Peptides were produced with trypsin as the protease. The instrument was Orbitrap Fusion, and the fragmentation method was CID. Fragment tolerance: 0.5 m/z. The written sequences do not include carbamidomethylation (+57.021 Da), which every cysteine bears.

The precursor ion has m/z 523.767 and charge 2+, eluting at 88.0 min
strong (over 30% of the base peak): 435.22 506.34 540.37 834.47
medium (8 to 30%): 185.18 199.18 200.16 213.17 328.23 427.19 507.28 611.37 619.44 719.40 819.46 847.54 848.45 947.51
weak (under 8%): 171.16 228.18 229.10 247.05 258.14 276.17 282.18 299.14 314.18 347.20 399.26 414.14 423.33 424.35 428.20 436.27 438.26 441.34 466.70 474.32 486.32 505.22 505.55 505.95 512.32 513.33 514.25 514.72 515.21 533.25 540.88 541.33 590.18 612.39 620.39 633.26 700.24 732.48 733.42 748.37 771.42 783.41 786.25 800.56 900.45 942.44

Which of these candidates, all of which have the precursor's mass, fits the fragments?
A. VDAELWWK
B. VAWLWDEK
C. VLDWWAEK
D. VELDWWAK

The answer is C. Matched ions (b and y): 3 for A, 7 for B, 13 for C and 5 for D.

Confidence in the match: 99%
Explained peaks: 276.17 y2 +EK, 347.20 y3 +A, 533.25 y4 +W, 719.40 y5 +W, 834.47 y6 +D, 947.51 y7 +L, 213.17 b2 +VL, 328.23 b3 +D, 514.25 b4 +W, 771.42 b6 +WA, 900.45 b7 +E, 185.18 a2, 486.32 a4